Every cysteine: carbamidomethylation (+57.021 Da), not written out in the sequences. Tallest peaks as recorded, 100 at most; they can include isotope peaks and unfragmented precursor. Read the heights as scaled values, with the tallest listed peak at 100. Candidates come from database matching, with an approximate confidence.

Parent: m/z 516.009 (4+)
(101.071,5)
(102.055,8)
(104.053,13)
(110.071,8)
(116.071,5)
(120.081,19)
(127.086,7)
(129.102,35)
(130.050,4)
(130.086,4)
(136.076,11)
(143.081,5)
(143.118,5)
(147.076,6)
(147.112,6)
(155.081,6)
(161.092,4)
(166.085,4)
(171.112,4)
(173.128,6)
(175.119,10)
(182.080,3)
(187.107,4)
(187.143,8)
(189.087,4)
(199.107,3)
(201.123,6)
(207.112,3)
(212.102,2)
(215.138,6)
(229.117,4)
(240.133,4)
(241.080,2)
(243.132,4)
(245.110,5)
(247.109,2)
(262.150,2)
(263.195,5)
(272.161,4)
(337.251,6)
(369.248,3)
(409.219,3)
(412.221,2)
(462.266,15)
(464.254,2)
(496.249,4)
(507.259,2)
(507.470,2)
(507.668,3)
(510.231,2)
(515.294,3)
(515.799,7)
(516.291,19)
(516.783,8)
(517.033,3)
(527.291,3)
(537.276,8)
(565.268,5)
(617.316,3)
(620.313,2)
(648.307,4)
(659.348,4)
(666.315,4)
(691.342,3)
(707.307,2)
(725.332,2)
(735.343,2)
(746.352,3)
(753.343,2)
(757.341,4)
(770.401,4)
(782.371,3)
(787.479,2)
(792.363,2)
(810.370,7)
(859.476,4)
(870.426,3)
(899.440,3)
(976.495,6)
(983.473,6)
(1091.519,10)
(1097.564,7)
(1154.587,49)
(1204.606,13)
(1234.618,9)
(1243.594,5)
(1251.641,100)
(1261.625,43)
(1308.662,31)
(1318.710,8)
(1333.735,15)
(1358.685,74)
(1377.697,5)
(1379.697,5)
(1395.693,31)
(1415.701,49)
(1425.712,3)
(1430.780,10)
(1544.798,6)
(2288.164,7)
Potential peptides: {"SSRSFTSGPGARISSSSFSR": "confident"}
Modified residues: none
Share of listed intensity explained: 36%
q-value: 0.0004
Protein match: Keratin, type II cytoskeletal 8 (Krt8, P11679)
Observed mass: 2060.007 Da
Stretches of unproven order: S1-F5, A11-R12
Peak identities: 120.081 = Imm-F, 147.076 = a2, 175.119 = y1, 212.102 = internal-GPG, 262.150 = y2, 409.219 = y3, 496.249 = y4, 537.276 = a5, 565.268 = b5, 617.316 = y12-18^2, 648.307 = b6-18, 666.315 = b6, 735.343 = b7-18, 753.343 = b7, 757.341 = y7, 782.371 = a8, 792.363 = b8-18, 810.370 = b8, 870.426 = y8, 1097.564 = y10, 1154.587 = y11, 1234.618 = y12-17, 1251.641 = y12, 1308.662 = y13, 1377.697 = y14-18, 1395.693 = y14

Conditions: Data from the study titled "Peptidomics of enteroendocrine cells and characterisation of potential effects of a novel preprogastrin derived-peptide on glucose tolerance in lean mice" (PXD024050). Organism(s): Mus musculus. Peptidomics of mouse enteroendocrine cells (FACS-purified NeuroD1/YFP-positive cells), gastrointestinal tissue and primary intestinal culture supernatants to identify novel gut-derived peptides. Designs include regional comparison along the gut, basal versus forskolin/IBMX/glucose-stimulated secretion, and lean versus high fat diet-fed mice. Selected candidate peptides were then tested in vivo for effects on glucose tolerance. The peptides were analyzed without enzymatic digestion. MS used: Q Exactive.